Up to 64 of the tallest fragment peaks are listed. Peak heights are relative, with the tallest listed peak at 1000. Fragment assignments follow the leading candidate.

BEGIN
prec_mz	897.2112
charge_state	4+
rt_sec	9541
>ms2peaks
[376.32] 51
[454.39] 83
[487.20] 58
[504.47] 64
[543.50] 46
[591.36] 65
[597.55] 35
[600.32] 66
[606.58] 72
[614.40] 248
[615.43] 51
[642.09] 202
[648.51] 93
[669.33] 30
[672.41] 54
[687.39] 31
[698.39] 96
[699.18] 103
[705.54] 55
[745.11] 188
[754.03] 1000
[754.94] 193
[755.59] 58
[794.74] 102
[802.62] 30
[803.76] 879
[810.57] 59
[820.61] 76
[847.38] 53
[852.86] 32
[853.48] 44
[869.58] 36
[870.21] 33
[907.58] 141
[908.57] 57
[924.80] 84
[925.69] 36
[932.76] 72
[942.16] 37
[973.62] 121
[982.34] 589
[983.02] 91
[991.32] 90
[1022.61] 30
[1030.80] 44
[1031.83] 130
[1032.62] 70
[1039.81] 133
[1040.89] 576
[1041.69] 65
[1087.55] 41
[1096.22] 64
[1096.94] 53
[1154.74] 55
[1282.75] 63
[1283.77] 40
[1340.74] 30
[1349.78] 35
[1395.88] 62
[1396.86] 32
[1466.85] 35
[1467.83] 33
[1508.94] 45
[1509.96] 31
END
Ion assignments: y1+ = 376.32 | y7++ = 454.39 | y2+ = 504.47 | b3+ = 543.50 | y3+ = 591.36 | b4+ = 614.40 | b4+ M+1 = 615.43 | b11++ = 642.09 | y4+ = 648.51 | y5+ = 705.54 | y12++ = 754.03 | y6-H2O+ = 802.62 | y13++ = 803.76 | b6+ = 810.57 | y6+ = 820.61 | b15++ = 869.58 | y7+ = 907.58 | y7+ M+1 = 908.57 | b7+ or y16++ = 924.80 | y17++ = 982.34 | b18++ = 991.32 | b19-H2O++ = 1031.83 | y18++ = 1039.81 | b19++ = 1040.89 | y19++ = 1096.22 | b9+ = 1154.74 | b11+ = 1282.75 | b12+ = 1395.88 | b12+ M+1 = 1396.86 | b13+ = 1508.94 | b13+ M+1 = 1509.96
Hits:
1. [TMT6plex]-AELAPVNTEGALLDNGSVVPNC[Carbamidomethyl]DISN[Deamidated]GGSQK[TMT6plex] | firm, 98%
Mods: a TMT 6/10/11-plex tag on the N-terminus, carbamidomethylation on C22, deamidation on N26 and a TMT 6/10/11-plex tag on K31 | Precursor mass error: +3.4 ppm | Backbone bonds with an ion: 18 of 30 | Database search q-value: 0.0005 | From protein: Zinc finger CCHC domain-containing protein 8 (ZCCHC8, Q6NZY4) | Precursor neutral mass: 3584.816 Da

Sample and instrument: Source species: Homo sapiens. Proteins were subjected to digestion with trypsin. Setup: Orbitrap Fusion Lumos, CID. Low-resolution MS/MS; allow 0.5 m/z on fragment masses.